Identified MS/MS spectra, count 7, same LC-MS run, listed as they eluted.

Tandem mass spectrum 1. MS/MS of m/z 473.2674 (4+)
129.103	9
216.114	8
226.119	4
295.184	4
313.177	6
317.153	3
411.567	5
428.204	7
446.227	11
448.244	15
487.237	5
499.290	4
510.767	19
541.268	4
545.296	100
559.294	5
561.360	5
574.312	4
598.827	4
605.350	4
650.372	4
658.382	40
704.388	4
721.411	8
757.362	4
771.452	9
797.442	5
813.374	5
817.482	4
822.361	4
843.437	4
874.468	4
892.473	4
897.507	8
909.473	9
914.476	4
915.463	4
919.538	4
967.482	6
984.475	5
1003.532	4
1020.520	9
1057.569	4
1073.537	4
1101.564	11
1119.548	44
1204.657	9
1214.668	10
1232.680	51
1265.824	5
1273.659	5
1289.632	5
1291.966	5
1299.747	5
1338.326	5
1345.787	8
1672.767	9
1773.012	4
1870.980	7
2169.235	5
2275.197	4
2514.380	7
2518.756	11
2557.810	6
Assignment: RGGKYAATSQVLLPSKDV (confidence 90%)
Elemental formula: C83H140N24O26 | Mass error: +1.8 ppm
What each peak is:
216.114 y4-17(2+)
317.153 TSQ internal
411.567 b12(3+)
448.244 y4
510.767 b10(2+)
545.296 y5
658.382 y6
704.388 b7
771.452 y7
874.468 b9-18
892.473 b9
1020.520 b10
1101.564 b11-18
1214.668 b12-18
1232.680 b12
1345.787 b13
1773.012 b17

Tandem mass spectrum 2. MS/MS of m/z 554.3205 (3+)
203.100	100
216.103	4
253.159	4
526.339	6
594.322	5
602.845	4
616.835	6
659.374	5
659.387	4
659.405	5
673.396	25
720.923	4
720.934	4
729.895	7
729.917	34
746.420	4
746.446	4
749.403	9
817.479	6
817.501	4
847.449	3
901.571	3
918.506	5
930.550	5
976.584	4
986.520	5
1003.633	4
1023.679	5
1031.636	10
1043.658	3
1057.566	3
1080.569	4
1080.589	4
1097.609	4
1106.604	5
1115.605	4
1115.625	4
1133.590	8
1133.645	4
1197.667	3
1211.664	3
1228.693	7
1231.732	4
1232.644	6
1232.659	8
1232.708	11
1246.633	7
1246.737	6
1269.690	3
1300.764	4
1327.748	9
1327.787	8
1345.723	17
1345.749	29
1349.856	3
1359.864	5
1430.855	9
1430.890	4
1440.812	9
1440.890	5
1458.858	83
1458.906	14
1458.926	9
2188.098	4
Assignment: LRGGKYAATSQVLLPS (confidence 99%)
Elemental formula: C74H125N21O22 | Mass error: +5.3 ppm
What each peak is:
203.100 y2
253.159 b2-17
616.835 b12(2+)
720.923 b14-18(2+)
729.917 b14(2+)
746.420 b7
918.506 b9
986.520 y10
1115.605 b11-18
1133.590 b11
1232.659 b12
1327.748 b13-18
1345.749 b13
1440.812 b14-18
1458.858 b14

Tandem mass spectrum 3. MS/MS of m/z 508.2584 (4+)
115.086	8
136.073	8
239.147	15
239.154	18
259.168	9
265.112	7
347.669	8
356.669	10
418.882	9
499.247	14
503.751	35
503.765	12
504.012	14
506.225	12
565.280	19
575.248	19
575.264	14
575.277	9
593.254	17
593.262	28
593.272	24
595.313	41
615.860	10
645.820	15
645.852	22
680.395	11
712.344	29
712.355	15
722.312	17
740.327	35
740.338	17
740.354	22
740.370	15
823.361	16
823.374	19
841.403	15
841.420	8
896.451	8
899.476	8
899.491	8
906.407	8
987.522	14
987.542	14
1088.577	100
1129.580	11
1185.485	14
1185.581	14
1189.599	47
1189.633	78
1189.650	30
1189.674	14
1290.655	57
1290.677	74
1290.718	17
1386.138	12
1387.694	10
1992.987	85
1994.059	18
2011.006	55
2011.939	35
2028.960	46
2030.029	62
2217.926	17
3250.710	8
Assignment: ERGYSFTTTAEREIVRD (confidence 90%)
Elemental formula: C86H136N26O31 | Mass error: +8.9 ppm
What each peak is:
136.073 Imm-Y
503.751 p-18(4+)
504.012 p-17(4+)
506.225 b4
565.280 a5
575.264 b5-18
593.272 b5
595.313 y10(2+)
645.852 y11(2+)
712.344 a6
722.312 b6-18
740.338 b6
823.374 b7-18
841.403 b7
899.476 y7-17
987.522 y8
1088.577 y9
1189.633 y10
1290.655 y11
2030.029 p

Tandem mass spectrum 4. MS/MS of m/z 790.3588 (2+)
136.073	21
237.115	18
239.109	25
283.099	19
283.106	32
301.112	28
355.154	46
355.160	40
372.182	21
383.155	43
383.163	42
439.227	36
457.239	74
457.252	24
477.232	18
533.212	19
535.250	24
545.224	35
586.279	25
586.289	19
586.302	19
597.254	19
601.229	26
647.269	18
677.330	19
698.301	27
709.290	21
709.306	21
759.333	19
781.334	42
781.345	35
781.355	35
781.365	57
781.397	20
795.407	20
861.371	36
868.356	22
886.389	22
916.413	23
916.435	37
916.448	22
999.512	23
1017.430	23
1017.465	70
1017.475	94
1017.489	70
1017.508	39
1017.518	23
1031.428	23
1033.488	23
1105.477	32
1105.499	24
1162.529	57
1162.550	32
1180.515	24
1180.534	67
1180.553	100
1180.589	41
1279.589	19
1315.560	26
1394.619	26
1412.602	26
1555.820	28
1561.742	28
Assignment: QGDVYTCQVEHTSL (confidence 99%)
Elemental formula: C66H102N18O25S | Mass error: +2.9 ppm | Source protein: HLA class II histocompatibility antigen, DP beta 1 chain (HLA-DPB1, P04440) | Protein positions: 194-207
What each peak is:
136.073 Imm-Y
283.106 b3-18
301.112 b3
383.155 b4-17
439.227 y4-18
457.239 y4
586.279 y5
647.269 b6-17
781.355 p-18(2+)
916.413 y8
1017.465 y9
1180.534 y10
1279.589 y11
1394.619 y12

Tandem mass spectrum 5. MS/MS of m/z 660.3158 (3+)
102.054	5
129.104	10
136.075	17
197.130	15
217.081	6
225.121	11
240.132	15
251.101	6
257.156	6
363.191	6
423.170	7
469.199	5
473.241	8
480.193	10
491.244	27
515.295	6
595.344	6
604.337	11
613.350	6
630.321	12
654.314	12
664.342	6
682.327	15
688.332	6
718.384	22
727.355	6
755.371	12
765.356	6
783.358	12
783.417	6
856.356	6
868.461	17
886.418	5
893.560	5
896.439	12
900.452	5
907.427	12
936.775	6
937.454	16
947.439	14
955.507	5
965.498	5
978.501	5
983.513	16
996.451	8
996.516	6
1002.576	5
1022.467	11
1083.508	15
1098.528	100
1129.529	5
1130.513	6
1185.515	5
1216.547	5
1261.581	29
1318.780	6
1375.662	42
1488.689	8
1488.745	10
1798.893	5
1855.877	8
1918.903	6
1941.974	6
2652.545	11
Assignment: [-17.0265]-QLEDGRTLSDYNIQKES (confidence 99%)
Elemental formula: C83H131N23O33 | Mass error: -1.2 ppm
What each peak is:
102.054 Imm-E
136.075 Imm-Y
197.130 a2
217.081 y2-18
225.121 b2
363.191 y3
469.199 b4
473.241 y4-18
491.244 y4
604.337 y5
654.314 p-18(3+)
682.327 b6
688.332 b12(2+)
718.384 y6
727.355 y12(2+)
755.371 a7
765.356 b7-18
783.358 b7
868.461 a8
896.439 b8
937.454 b16(2+)
955.507 a9
965.498 b9-18
978.501 y8-18
983.513 b9
996.451 y8
1083.508 y9
1098.528 b10
1261.581 b11
1375.662 b12
1488.689 b13
1855.877 b16-18

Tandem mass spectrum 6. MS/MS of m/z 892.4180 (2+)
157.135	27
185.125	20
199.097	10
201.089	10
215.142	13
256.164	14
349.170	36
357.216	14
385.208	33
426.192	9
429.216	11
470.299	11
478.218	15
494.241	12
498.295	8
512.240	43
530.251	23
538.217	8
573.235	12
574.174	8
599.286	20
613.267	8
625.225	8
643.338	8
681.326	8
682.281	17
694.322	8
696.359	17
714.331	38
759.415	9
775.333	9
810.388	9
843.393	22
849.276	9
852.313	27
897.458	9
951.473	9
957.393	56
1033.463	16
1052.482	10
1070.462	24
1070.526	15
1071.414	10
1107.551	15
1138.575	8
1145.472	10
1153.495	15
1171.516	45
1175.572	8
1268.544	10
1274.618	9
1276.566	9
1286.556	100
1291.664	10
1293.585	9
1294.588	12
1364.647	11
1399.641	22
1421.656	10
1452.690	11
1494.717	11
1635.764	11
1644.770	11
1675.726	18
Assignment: AIAELDTLNEDSYKDS (confidence 99%)
Elemental formula: C75H118N18O32 | Mass error: +3.1 ppm
What each peak is:
157.135 a2
185.125 b2
201.089 AE internal
215.142 TL internal
256.164 b3
349.170 y3
357.216 a4
385.208 b4
470.299 a5
494.241 y4-18
498.295 b5
512.240 y4
599.286 y5
696.359 b7-18
957.393 y8
1052.482 y9-18
1070.462 y9
1070.526 b10
1153.495 y10-18
1171.516 y10
1268.544 y11-18
1286.556 y11
1399.641 y12

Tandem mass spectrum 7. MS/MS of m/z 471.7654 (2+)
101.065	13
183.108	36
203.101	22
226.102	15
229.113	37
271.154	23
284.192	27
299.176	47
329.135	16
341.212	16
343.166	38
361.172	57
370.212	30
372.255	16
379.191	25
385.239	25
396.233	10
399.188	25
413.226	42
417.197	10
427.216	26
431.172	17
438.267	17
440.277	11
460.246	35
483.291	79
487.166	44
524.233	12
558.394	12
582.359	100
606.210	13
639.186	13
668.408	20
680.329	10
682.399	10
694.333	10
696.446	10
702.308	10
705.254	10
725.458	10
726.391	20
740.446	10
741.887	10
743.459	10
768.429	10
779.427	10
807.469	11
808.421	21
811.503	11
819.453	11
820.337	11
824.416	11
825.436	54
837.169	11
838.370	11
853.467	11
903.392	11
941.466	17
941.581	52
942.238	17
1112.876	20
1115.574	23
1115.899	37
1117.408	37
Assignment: AQVALVNEV (confidence 90%)
Elemental formula: C41H71N11O14 | Mass error: -2.1 ppm | Source protein: E3 ubiquitin-protein ligase HUWE1 (HUWE1, Q7Z6Z7) | Protein positions: 2148-2156
What each peak is:
229.113 y2-18
299.176 b3
343.166 y3-18
361.172 y3
370.212 b4
460.246 y4
483.291 b5
582.359 b6
726.391 y7-17
743.459 y7
807.469 b8-18
808.421 b8-17
825.436 b8
853.467 y8-18

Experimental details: Taxon: Homo sapiens. Experimental condition: run type: fraction series; strain: IHW09093; material: HLA-homozygous B lymphoblastoid cells; medium: RPMI with 15% fetal bovine serum and sodium pyruvate; extract: HLA-DQ-bound peptides (SPVL3 antibody affinity eluate); fraction: RP-HPLC fraction 20. The experiment did not involve protease digestion of the sample. Instrument | TripleTOF 5600.